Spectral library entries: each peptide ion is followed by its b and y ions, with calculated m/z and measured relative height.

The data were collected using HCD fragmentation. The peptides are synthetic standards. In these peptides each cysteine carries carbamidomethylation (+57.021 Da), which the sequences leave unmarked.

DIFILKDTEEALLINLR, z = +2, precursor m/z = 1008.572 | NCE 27
175.119	131	y1
229.118	167	b2
288.203	52	y2
376.187	999	b3
402.246	227	y3
489.271	775	b4
515.330	221	y4
602.355	272	b5
628.414	238	y5
707.899	296	y12^2+
741.498	139	y6
764.441	325	y13^2+
812.535	148	y7
820.983	322	y14^2+
845.477	196	b7
894.517	374	y15^2+
941.578	179	y8
946.524	67	b8
951.059	251	y16^2+
1070.620	133	y9
1171.668	238	y10
1275.647	53	b11
1286.695	565	y11
1388.731	67	b12
1414.790	274	y12
1527.874	147	y13

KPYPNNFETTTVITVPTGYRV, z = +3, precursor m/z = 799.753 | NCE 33
118.086	54	y1
226.155	46	b2
274.187	21	y2
346.690	130	y6^2+
389.218	65	b3
396.224	16	y7^2+
431.216	13	b7^2+
437.251	29	y3
494.272	30	y4
495.738	30	b8^2+
546.261	57	b9^2+
595.320	62	y5
596.785	19	b10^2+
600.314	22	b5
647.309	36	b11^2+
692.373	999	y6
696.843	23	b12^2+
714.357	33	b6
791.441	192	y7
803.909	30	b14^2+
861.425	42	b7
892.489	309	y8
990.468	55	b8
1005.573	203	y9
1091.516	33	b9
1104.641	33	y10
1192.563	26	b10
1205.689	15	y11
1293.611	34	b11
1392.679	33	b12

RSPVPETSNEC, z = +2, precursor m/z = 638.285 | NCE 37
179.048	411	y1
244.140	77	b2
269.161	13	b5^2+
308.091	55	y2
333.682	5	b6^2+
341.193	22	b3
422.134	26	y3
440.262	999	b4
509.166	19	y4
537.314	22	b5
549.265	23	b10^2+
610.214	15	y5
666.357	235	b6
767.405	92	b7
836.309	60	y7
854.437	77	b8
968.480	164	b9
1097.522	106	b10

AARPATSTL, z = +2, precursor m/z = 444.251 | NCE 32
132.102	999	y1
143.081	174	b2
233.150	621	y2
284.664	87	b6^2+
299.183	606	b3
320.182	18	y3
328.180	23	b7^2+
378.704	13	b8^2+
396.235	35	b4
467.272	487	b5
568.320	944	b6
589.319	25	y6
655.352	886	b7
745.420	60	y7
756.400	780	b8
816.457	25	y8

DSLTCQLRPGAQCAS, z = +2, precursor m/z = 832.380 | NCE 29
177.087	40	y2
203.066	48	b2
316.150	86	b3
337.118	100	y3
417.198	173	b4
465.176	41	y4
690.288	746	y7
705.287	53	b6
744.340	62	b13^2+
774.867	54	y14^2+
779.859	35	b14^2+
818.371	58	b7
846.389	428	y8
959.473	194	y9
974.472	999	b8
1087.531	151	y10
1199.584	65	b11
1247.562	175	y11
1327.642	95	b12
1348.610	91	y12

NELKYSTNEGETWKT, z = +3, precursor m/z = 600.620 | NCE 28
120.066	256	y1
244.093	990	b2
248.160	542	y2
268.147	86	y4^2+
332.669	12	y5^2+
357.177	280	b3
361.179	16	y6^2+
368.187	10	b6^2+
418.711	21	b7^2+
425.701	33	y7^2+
434.240	251	y3
475.733	53	b8^2+
482.722	51	y8^2+
485.272	36	b4
533.246	33	y9^2+
535.287	565	y4
540.254	97	b9^2+
568.765	36	b10^2+
633.286	29	b11^2+
648.335	84	b5
658.294	33	y11^2+
664.330	202	y5
683.810	29	b12^2+
721.352	999	y6
722.341	618	y12^2+
735.367	92	b6
778.883	690	y13^2+
836.415	188	b7
843.404	106	y14^2+
850.394	317	y7
950.458	104	b8
964.437	174	y8
1065.485	31	y9
1079.500	29	b9
1136.522	24	b10
1152.517	73	y10
1265.564	17	b11
1315.580	144	y11
1366.612	29	b12

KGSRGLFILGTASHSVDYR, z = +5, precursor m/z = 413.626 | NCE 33
137.081	6	b3^2+
175.119	242	y1
186.124	13	b2
300.185	107	b6^2+
338.182	999	y2
373.719	518	b7^2+
388.688	131	y6^2+
429.257	14	b4
430.261	353	b8^2+
432.204	90	y7^2+
453.209	73	y3
467.723	80	y8^2+
486.278	7	b5
515.314	9	b10^2+
518.246	34	y9^2+
546.757	117	y10^2+
552.278	50	y4
599.362	46	b6
603.299	15	y11^2+
639.310	200	y5
746.431	174	b7
776.369	70	y6
859.515	14	b8
863.401	53	y7
934.438	19	y8

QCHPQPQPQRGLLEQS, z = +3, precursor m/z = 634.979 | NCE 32
106.050	367	y1
234.108	323	y2
289.096	55	b2
326.137	299	b5^2+
374.663	177	b6^2+
426.155	666	b3
438.693	173	b7^2+
514.280	51	y9^2+
523.208	140	b4
626.836	56	y11^2+
629.299	44	b10^2+
651.267	735	b5
714.352	415	b12^2+
748.320	135	b6
770.894	520	b13^2+
835.415	990	b14^2+
876.378	166	b7
899.444	175	b15^2+
1027.553	999	y9
1252.664	124	y11

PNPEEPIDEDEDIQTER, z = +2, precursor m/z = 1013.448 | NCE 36
175.119	212	y1
212.103	999	b2
304.162	60	y2
309.156	49	b3
405.209	174	y3
438.198	151	b4
533.268	170	y4
567.241	137	b5
646.352	682	y5
730.331	180	y12^2+
761.379	229	y6
890.421	458	y7
907.900	60	y15^2+
1005.448	299	y8
1134.491	520	y9
1249.518	535	y10
1362.602	121	y11
1459.655	997	y12
1588.697	78	y13
1814.793	27	y15

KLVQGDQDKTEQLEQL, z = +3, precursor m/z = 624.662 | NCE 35
132.102	999	y1
242.186	209	b2
260.160	469	y2
341.255	610	b3
389.203	49	y3
469.313	220	b4
506.775	34	b9^2+
557.299	80	b10^2+
621.820	425	b11^2+
630.346	482	y5
641.362	377	b6
685.849	714	b12^2+
742.391	355	b13^2+
769.420	171	b7
806.912	217	b14^2+
870.942	82	b15^2+
884.447	536	b8
1012.542	154	b9
1113.590	52	b10
1242.632	65	b11

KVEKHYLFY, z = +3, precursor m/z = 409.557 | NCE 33
182.081	999	y1
228.171	38	b2
329.150	100	y2
357.213	54	b3
393.219	96	b6^2+
449.761	148	b7^2+
485.308	61	b4
523.295	65	b8^2+
622.367	55	b5
785.430	54	b6
898.515	49	b7

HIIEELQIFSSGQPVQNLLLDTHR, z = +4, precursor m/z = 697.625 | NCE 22
175.119	11	y1
251.150	16	b2
364.234	15	b3
368.205	197	b6^2+
413.226	17	y3
432.235	304	b7^2+
488.777	492	b8^2+
493.277	17	b4
528.253	26	y4
555.307	14	y9^2+
555.629	38	y15^3+
562.311	187	b9^2+
604.651	225	y16^3+
605.827	98	b10^2+
622.320	189	b5
641.337	68	y5
642.346	116	y17^3+
653.367	317	y11^2+
685.032	34	y18^3+
717.397	88	y12^2+
735.404	171	b6
745.907	394	y13^2+
754.421	22	y6
789.423	364	y14^2+
832.939	999	y15^2+
863.462	617	b7
906.474	905	y16^2+
963.016	291	y17^2+
976.546	325	b8
1123.615	30	b9
1305.727	29	y11

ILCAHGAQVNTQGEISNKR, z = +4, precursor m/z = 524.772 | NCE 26
175.119	25	y1
227.175	94	b2
309.190	15	y5^2+
402.222	44	y7^2+
415.890	17	y11^3+
426.213	14	b8^2+
466.251	16	y8^2+
504.289	33	y4
516.775	48	y9^2+
532.769	16	b10^2+
546.948	79	y15^3+
570.627	72	y16^3+
573.797	108	y10^2+
583.293	15	b11^2+
595.302	10	b5
617.373	36	y5
623.331	62	y11^2+
623.971	999	y17^3+
647.322	16	b12^2+
661.666	779	y18^3+
687.360	25	y12^2+
723.361	13	b7
746.416	12	y6
751.390	77	y14^2+
803.437	85	y7
819.919	19	y15^2+
851.419	30	b8
931.496	15	y8
950.488	13	b9
1032.543	15	y9